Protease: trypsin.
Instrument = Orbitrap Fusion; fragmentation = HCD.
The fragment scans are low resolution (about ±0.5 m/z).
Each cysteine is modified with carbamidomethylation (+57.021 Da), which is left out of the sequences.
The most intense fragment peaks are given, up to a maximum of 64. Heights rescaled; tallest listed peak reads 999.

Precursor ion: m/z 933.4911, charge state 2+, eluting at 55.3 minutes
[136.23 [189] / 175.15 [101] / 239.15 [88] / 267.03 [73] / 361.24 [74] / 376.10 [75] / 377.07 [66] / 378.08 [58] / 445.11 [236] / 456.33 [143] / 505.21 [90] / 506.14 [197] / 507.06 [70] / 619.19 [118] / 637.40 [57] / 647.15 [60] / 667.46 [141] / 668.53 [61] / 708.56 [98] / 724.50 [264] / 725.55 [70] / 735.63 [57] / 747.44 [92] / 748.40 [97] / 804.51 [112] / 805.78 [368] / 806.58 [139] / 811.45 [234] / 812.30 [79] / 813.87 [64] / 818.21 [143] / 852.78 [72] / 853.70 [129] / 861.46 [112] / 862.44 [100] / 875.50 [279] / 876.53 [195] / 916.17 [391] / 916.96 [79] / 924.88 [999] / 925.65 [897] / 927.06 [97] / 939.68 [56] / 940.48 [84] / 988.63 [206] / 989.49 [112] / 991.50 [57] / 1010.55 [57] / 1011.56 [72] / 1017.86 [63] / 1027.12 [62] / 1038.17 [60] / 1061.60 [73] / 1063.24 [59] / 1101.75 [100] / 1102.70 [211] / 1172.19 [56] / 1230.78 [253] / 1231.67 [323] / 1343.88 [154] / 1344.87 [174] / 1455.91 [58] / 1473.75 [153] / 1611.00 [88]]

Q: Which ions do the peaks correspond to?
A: y1 at 175.15, y3 at 361.24, y7 at 804.51, y8 at 875.50, y9 at 988.63, y10 at 1101.75, y11 at 1230.78, y12 at 1343.88, y14^2 at 805.78, b8 at 991.50, y4-18 at 456.33, y13-17 at 1455.91, b2-18 at 239.15, b3-18 at 376.10, b4-18 at 505.21, b4-17 at 506.14, b5-17 at 619.19, b6-18 at 747.44, b6-17 at 748.40, b7-17 at 861.46, parent-18^2 at 924.88, b4-17 iso1 at 507.06, y8 iso1 at 876.53, y9 iso1 at 989.49

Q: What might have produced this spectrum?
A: QQHEIELIASENIVSR, 99%

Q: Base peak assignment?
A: m/z 924.88 = parent-18^2; the whole peptide after loss of water.

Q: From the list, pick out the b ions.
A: b8.